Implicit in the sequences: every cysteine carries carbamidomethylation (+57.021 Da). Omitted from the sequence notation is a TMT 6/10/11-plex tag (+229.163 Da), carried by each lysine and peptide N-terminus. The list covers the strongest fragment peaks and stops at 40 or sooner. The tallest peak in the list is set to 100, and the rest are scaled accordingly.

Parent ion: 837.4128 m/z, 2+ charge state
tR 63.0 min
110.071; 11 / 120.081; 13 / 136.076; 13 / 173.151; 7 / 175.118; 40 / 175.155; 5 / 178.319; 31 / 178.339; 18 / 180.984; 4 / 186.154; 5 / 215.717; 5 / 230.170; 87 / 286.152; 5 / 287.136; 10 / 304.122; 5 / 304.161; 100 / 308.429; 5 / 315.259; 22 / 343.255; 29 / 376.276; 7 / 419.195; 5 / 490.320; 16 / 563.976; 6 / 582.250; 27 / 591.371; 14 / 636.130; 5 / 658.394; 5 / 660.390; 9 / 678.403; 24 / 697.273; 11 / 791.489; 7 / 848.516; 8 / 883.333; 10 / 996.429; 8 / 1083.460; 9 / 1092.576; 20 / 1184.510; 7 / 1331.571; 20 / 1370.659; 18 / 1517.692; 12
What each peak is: 175.118: y1 +R, 304.161: y2 +E, 419.195: y3 +D, 582.250: y4 +Y, 697.273: y5 +D, 883.333: y7 +GE, 996.429: y8 +I, 1083.460: y9 +S, 1184.510: y10 +T, 1331.571: y11 +F, 343.255: b1 +I, 490.320: b2 +F, 591.371: b3 +T, 678.403: b4 +S, 791.489: b5 +I, 848.516: b6 +G, 1092.576: b8 +ED, 1370.659: b10 +YD, 286.152: y2-H2O, 287.136: y2-NH3, 660.390: b4-H2O, 315.259: a1, 120.081: immonium F, 136.076: immonium Y, 230.170: intact tag
Sequences that fit: {"IFTSIGEDYDER": "almost certain"}
Calculated monoisotopic mass: 1672.8147 Da
Error: -2.2 ppm
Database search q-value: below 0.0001
Protein match: Prohibitin 1 (PHB1, P35232)
Measured neutral mass: 1672.811 Da

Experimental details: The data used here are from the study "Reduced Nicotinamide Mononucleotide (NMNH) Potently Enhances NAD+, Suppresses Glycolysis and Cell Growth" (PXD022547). Organism(s): Homo sapiens. Sample details: material: cultured cells. Digestion: trypsin. Run on Orbitrap Fusion Lumos, fragmented with HCD.